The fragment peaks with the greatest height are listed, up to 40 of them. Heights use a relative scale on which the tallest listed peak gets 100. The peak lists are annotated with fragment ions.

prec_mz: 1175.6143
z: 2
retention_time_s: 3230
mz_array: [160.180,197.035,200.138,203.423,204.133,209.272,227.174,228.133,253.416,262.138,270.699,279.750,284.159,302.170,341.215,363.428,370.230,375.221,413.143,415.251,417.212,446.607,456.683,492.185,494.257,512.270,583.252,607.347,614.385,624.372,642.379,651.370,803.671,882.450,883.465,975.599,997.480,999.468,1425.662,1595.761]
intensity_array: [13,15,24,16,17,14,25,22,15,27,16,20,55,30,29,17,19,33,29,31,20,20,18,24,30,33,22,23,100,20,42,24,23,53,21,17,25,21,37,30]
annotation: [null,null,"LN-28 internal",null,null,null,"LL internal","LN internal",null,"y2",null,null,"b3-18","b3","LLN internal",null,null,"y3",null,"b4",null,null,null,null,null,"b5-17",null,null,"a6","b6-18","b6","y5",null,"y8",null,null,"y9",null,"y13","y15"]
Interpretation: STLLNILGILDEADSGSYILDK (90%)
Chemical formula: C104H172N24O37
Calculated mass: 2349.2315 Da
Mass error: -7.4 ppm
Intensity explained: 60%
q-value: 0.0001
Protein match: ABC transporter related (Fjoh_1667, A5FJC4)
Protein positions: 45-66
Observed mass: 2349.214 Da

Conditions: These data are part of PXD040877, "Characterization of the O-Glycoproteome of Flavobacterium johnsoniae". The sample originates from Flavobacterium johnsoniae UW101. Conditions of this sample: strain: UW101; material: soluble fraction; extract: SDS-PAGE gel bands, trypsin digest. Digestion of the proteins employed trypsin. The mass spectrometer was Orbitrap Fusion Lumos.